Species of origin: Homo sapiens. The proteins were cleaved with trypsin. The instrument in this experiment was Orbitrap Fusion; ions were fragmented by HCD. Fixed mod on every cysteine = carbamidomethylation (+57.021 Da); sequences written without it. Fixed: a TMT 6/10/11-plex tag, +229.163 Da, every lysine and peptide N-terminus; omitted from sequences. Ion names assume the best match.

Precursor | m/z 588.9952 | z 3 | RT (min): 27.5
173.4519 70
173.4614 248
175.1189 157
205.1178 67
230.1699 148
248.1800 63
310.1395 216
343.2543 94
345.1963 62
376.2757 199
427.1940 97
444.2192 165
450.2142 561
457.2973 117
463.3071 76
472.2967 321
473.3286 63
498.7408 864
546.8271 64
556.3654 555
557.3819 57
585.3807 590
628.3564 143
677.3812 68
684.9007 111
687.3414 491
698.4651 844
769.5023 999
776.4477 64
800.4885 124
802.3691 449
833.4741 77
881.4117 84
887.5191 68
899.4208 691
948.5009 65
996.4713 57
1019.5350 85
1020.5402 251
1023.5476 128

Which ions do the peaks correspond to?
175.1189,y1 +R
444.2192,y4 +PGD
687.3414,y7 +GSV
802.3691,y8 +N[Deamidated]
899.4208,y9 +P
450.2142,y9++
996.4713,y10 +P
498.7408,y10++
343.2543,b1 +I
472.2967,b2 +E
585.3807,b3 +I
698.4651,b4 +L
769.5023,b5 +A
427.1940,y4-NH3
881.4117,y9-H2O
557.3819,a3
310.1395,internal PPN[Deamidated]
230.1699,tag ion

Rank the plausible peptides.
- IEILAPPN[Deamidated]GSVPGDR - 0.99

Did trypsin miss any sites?
No site was missed.

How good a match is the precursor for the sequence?
Theoretical m/z = 588.9946, thus error = +1.0 ppm.

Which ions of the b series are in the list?
b1, b2, b3, b4 and b5.

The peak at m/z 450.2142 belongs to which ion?
The peak at m/z 450.2142 is assigned to y9++, which represents the last 9 residues (PNGSVPGDR), charge 2+.